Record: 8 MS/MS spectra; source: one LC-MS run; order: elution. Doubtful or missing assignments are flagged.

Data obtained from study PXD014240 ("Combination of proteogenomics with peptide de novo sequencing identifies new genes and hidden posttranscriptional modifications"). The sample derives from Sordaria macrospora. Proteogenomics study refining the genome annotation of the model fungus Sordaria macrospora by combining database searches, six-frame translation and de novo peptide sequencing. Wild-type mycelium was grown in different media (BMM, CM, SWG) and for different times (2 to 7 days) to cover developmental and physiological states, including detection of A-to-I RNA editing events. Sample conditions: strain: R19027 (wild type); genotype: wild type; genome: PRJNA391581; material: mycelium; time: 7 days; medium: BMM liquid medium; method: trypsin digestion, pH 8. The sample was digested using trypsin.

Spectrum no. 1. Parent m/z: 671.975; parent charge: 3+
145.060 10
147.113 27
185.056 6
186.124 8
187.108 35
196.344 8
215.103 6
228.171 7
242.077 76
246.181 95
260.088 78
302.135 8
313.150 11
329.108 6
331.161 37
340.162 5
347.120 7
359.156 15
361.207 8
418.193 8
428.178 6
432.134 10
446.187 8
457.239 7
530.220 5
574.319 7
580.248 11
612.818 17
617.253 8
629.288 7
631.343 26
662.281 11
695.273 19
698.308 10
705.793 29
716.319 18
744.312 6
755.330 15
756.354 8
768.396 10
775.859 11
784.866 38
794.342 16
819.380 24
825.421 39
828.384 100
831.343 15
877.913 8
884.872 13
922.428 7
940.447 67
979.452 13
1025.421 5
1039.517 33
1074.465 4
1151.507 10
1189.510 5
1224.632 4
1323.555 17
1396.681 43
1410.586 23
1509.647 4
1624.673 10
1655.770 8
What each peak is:
147.113 y1 +K
246.181 y2 +V
361.207 y3 +D
574.319 y6 +GGV
631.343 y7 +G
768.396 y8 +H
825.421 y9 +G
940.447 y10 +N(deam)
1039.517 y11 +V
1224.632 y13 +GK
612.818 y13^2
1396.681 y15 +GD
756.354 y16^2 +D
784.866 y17^2 +G
1655.770 y18 +S
828.384 y18^2
877.913 y19^2 +V
145.060 b2 +GS
260.088 b3 +D
359.156 b4 +V
446.187 b5 +S
1074.465 b12
884.872 b20^2
228.171 y2-H2O
922.428 y10-H2O
775.859 y17-H2O^2
819.380 y18-H2O^2
242.077 b3-H2O
428.178 b5-H2O
331.161 a4
418.193 a5
186.124 int(GK)
187.108 int(VS)
215.103 int(DV)
302.135 int(SDV)
Rank 1: GSDVSGDGDGKVN(deam)GHGGGVDVK (99%)
Protein: BTB domain-containing protein (SMACR_07310, A0A8S8ZHR1); Protein positions: 1529-1550; Measured neutral mass: 2012.903 Da

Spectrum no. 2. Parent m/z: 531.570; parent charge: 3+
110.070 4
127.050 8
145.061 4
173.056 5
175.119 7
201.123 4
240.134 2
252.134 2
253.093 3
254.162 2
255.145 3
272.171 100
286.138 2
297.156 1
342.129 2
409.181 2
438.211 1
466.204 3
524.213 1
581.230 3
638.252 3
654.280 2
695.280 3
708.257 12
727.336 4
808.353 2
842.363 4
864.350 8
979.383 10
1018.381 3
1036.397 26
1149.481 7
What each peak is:
175.119 y1 +R
272.171 y2 +P
727.336 y7
842.363 y8 +D
654.280 y13^2
173.056 b2 +GD
286.138 b3 +L
254.162 y2-H2O
255.145 y2-NH3
145.061 a2
253.093 int(HD)
342.129 int(PED)
409.181 int(DGVH)
110.070 H immonium
Rank 1: GDLGDGVHDGGPEDPR (90%)
Protein: General stress protein FMN-binding split barrel domain-containing protein (SMACR_00802, A0A8S8ZZU6); Protein positions: 190-205; Measured neutral mass: 1591.688 Da

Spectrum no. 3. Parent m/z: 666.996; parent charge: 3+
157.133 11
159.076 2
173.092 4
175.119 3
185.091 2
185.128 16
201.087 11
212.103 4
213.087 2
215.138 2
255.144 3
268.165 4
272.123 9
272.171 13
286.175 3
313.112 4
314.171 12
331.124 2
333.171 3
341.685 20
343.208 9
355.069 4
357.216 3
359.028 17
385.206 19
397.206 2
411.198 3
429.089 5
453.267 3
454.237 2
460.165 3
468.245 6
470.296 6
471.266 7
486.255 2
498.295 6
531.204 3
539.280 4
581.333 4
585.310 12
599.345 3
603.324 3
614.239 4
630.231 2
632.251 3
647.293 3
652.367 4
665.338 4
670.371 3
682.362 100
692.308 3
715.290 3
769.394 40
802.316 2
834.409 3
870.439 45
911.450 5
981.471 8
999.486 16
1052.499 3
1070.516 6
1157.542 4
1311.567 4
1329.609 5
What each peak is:
175.119 y1 +R
272.171 y2 +P
343.208 y3 +A
471.266 y4 +Q
585.310 y5 +N
682.362 y6 +P
341.685 y6^2
769.394 y7 +S
870.439 y8 +T
999.486 y9 +E
1070.516 y10 +A
1157.542 y11 +S
1329.609 y13 +N(deam)G
185.128 b2 +LA
314.171 b3 +E
385.206 b4 +A
498.295 b5 +L
599.345 b6 +T
670.371 b7 +A
255.144 y2-NH3
454.237 y4-NH3
665.338 y6-NH3
333.171 y6-NH3^2
981.471 y9-H2O
1052.499 y10-H2O
692.308 y14-NH3^2
834.409 y17-H2O^2
581.333 b6-H2O
652.367 b7-H2O
911.450 b10-H2O
157.133 a2
286.175 a3
470.296 a5
159.076 int(SA)
173.092 int(TA)
185.091 int(SP)
201.087 int(AE)
212.103 int(PN)
215.138 int(LT)
272.123 int(AEA)
331.124 int(AN(deam)GS)
411.198 int(PNQA)
Rank 1: LAEALTAN(deam)GSAETSPNQAPR (95%)
Protein: Uncharacterized protein (SMACR_06486, A0A8S8ZIV4); Protein positions: 452-471; Measured neutral mass: 1997.966 Da

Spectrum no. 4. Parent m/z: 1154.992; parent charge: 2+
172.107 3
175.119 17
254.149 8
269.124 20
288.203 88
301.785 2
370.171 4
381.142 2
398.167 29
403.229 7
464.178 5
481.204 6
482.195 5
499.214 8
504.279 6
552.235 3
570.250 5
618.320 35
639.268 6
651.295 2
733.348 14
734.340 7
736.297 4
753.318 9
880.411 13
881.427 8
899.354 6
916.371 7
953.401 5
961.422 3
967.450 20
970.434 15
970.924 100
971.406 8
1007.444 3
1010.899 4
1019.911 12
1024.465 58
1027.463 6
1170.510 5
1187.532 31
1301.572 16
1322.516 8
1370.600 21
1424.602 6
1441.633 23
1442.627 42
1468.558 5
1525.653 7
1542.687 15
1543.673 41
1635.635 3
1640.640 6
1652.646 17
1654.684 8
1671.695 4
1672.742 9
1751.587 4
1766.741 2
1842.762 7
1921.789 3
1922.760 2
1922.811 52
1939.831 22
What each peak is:
175.119 y1 +R
288.203 y2 +I
403.229 y3 +D
504.279 y4 +T
618.320 y5 +N
733.348 y6 +D
880.411 y7 +F
967.450 y8 +S
1024.465 y9 +G
1187.532 y10 +Y
1301.572 y11 +N
651.295 y11^2
1468.558 y12 +S(ph)
1640.640 y14 +TA
1007.444 y9-NH3
1170.510 y10-NH3
1370.600 y12-H3PO4
1441.633 y13-H3PO4
1542.687 y14-H3PO4
1842.762 y17-H3PO4
1922.760 y17-H2O
1939.831 y18-H3PO4
970.434 y18-H3PO4^2
1010.899 y18-NH3^2
254.149 b3-H2O
269.124 int(PGN)
398.167 int(PGNE)
464.178 int(SFDN)
499.214 int(PGNET)
570.250 int(PGNETA)
Rank 1: GTIPGNETAS(ph)NYGSFDNTDIR (99%)
Protein: Uncharacterized protein (SMACR_04373, A0A8S8ZHL8); Protein positions: 214-234; Measured neutral mass: 2307.969 Da

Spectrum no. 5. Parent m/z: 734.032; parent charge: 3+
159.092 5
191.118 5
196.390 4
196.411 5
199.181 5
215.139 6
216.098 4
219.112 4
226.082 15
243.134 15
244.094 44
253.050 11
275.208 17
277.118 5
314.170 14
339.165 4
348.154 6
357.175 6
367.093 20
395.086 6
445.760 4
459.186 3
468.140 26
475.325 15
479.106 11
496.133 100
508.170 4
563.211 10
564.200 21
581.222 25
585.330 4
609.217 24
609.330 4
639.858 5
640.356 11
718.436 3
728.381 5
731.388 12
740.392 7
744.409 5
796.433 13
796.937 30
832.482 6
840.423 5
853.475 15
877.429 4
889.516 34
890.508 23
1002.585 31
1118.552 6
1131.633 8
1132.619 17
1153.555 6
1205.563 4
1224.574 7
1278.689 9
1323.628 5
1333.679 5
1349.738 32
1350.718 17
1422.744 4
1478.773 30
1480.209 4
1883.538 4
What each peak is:
275.208 y2 +KK
475.325 y4 +SL
718.436 y6 +KD
832.482 y7 +N
889.516 y8 +G
1002.585 y9 +L
1131.633 y10 +E
1278.689 y11 +F
639.858 y11^2
1349.738 y12 +A
1478.773 y13 +E
796.433 y14^2 +I
253.050 b2 +TC(triox)
367.093 b3 +N
496.133 b4 +E
609.217 b5 +I
731.388 y13-NH3^2
479.106 b4-NH3
468.140 a4
581.222 a5
191.118 int(AF-CO)
215.139 int(EI-CO)
216.098 int(NE-CO)
219.112 int(AF)
226.082 int(NE-H2O)
243.134 int(EI)
244.094 int(NE)
277.118 int(FE)
314.170 int(IEA)
339.165 int(NEI-H2O)
348.154 int(EAF)
357.175 int(NEI)
395.086 int(C(triox)NE)
508.170 int(C(triox)NEI)
Rank 1: TC(triox)NEIIEAFELGNKDSLKK (90%)
Protein: Alpha-mannosidase (SMACR_00353, A0A8S8ZHH8); Protein positions: 239-257; Measured neutral mass: 2199.074 Da

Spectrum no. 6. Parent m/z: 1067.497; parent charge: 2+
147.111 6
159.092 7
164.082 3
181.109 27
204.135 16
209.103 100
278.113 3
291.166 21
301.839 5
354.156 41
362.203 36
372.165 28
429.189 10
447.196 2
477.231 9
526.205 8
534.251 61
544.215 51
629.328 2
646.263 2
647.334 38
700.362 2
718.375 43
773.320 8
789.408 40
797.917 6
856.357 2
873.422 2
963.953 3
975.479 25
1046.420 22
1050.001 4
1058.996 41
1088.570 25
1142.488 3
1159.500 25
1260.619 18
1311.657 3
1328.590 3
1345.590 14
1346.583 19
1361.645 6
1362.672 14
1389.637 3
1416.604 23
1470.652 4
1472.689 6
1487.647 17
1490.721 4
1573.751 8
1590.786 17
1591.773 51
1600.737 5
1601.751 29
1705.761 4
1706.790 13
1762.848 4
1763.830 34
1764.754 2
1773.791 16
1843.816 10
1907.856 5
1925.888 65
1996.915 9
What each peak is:
147.111 y1 +K
204.135 y2 +G
291.166 y3 +S
362.203 y4 +A
477.231 y5 +D
534.251 y6 +G
647.334 y7 +L
718.375 y8 +A
789.408 y9 +A
975.479 y10 +W
1088.570 y11 +L
1260.619 y13 +GD
1590.786 y16 +TQT
1925.888 y19 +YGN(deam)
1996.915 y20 +A
209.103 b2 +HA
372.165 b3 +Y
429.189 b4 +G
544.215 b5 +N(deam)
773.320 b7 +TQ
1046.420 b10 +TGD
1159.500 b11 +L
1345.590 b12 +W
1416.604 b13 +A
1487.647 b14 +A
1600.737 b15 +L
1843.816 b18 +GDA
629.328 y7-H2O
700.362 y8-H2O
1472.689 y15-NH3
1573.751 y16-NH3
1907.856 y19-H2O
354.156 b3-H2O
526.205 b5-H2O
856.357 b8-H2O
1142.488 b11-NH3
181.109 a2
1058.996 prec-NH3^2
159.092 W immonium
1346.583 b12 iso1
Rank 1: HAYGN(deam)TQTGDLWAALGDASGK (98%)
Protein: Aminopeptidase (SMACR_00380, A0A8S8ZP02); Protein positions: 529-549; Measured neutral mass: 2132.979 Da

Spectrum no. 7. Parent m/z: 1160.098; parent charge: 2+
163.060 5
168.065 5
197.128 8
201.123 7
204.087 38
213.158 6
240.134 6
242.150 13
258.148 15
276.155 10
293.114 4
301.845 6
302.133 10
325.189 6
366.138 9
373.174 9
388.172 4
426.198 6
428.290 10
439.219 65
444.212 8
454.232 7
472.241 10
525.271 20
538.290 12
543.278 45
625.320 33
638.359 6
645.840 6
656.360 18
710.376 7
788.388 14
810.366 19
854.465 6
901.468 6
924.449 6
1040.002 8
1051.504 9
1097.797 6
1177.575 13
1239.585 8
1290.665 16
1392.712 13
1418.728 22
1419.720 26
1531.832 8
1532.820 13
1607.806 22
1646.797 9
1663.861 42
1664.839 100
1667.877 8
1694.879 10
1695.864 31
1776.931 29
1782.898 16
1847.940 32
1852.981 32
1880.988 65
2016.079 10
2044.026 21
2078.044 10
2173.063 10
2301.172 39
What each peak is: no assignments
Rank 1: not identified
Measured neutral mass: 2318.181 Da

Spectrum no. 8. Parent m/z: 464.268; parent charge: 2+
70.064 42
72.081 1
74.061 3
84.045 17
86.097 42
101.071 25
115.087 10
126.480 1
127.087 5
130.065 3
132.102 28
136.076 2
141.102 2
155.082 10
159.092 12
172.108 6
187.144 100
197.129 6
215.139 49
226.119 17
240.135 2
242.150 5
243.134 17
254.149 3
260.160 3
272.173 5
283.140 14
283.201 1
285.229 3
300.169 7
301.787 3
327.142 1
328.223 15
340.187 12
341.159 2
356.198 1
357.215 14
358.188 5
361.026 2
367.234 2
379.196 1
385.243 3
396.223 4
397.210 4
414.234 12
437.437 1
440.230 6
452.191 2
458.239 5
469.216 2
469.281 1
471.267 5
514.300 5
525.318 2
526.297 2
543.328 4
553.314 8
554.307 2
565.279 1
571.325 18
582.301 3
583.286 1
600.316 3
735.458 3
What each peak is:
132.102 y1 +L
260.160 y2 +Q
357.215 y3 +P
414.234 y4 +G
600.316 y5 +W
215.139 b2 +TI
328.223 b3 +L
514.300 b4 +W
571.325 b5 +G
242.150 y2-H2O
243.134 y2-NH3
340.187 y3-NH3
396.223 y4-H2O
397.210 y4-NH3
583.286 y5-NH3
197.129 b2-H2O
553.314 b5-H2O
74.061 a1
187.144 a2
543.328 a5
127.087 int(GP-CO)
155.082 int(GP)
226.119 int(PQ)
272.173 int(LW-CO)
283.140 int(GPQ)
300.169 int(LW)
341.159 int(WGP)
469.216 int(WGPQ)
70.064 P immonium
84.045 Q-NH3 immonium
86.097 L/I immonium
101.071 Q immonium
159.092 W immonium
Rank 1: TILWGPQL (99%)
Protein: Beta-glucosidase cel3A (SMACR_05638, A0A8S8ZIP8); Protein positions: 289-296; Measured neutral mass: 926.521 Da